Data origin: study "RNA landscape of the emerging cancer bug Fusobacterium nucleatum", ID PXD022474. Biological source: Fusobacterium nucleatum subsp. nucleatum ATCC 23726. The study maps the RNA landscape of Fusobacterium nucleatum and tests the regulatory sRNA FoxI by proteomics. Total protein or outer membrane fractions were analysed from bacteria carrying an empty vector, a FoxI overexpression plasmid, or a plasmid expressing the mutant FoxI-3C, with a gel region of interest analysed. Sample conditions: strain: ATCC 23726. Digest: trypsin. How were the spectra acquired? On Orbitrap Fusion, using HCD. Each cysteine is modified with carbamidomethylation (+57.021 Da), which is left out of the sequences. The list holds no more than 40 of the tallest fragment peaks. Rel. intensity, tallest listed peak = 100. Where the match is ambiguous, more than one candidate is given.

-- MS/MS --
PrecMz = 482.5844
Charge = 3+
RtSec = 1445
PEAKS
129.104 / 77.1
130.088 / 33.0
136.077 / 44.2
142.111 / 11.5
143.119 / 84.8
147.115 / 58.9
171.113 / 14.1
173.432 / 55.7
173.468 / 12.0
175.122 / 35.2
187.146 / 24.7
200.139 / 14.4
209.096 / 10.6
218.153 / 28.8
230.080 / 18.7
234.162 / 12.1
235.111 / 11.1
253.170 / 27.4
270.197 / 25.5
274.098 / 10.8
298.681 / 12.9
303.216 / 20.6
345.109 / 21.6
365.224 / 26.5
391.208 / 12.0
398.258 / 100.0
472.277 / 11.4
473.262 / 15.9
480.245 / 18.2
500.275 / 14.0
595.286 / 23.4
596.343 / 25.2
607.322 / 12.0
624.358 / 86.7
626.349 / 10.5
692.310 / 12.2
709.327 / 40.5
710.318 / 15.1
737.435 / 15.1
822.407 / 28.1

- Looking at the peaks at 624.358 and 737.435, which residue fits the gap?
  They sit 113.077 apart, and that matches leucine or isoleucine (L/I) (residue mass 113.084).

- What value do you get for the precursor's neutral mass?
  With 1.00728 as the proton mass, (m/z − 1.00728) × 3 = 1444.731 Da.

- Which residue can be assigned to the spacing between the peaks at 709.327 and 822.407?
  The gap amounts to 113.080; the matching residue is leucine or isoleucine (L/I) at residue mass 113.084.

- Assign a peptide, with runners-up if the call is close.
  LRQPELNDDFAK
Probability: 99%

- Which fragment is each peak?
  y1-H2O: 129.104
y1-NH3: 130.088
y1: 147.115
y2: 218.153
internal ND: 230.080
b2-NH3: 253.170
b2: 270.197
internal NDD: 345.109
y3: 365.224
b3: 398.258
y4: 480.245
y5: 595.286
b5-NH3: 607.322
b5: 624.358
y6-NH3: 692.310
y6: 709.327
b6: 737.435
y7: 822.407

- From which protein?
  Trigger factor (tig, Q8R5Z2), residues 244 to 255.

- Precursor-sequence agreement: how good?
  Expected m/z 482.5843; deviation +0.2 ppm.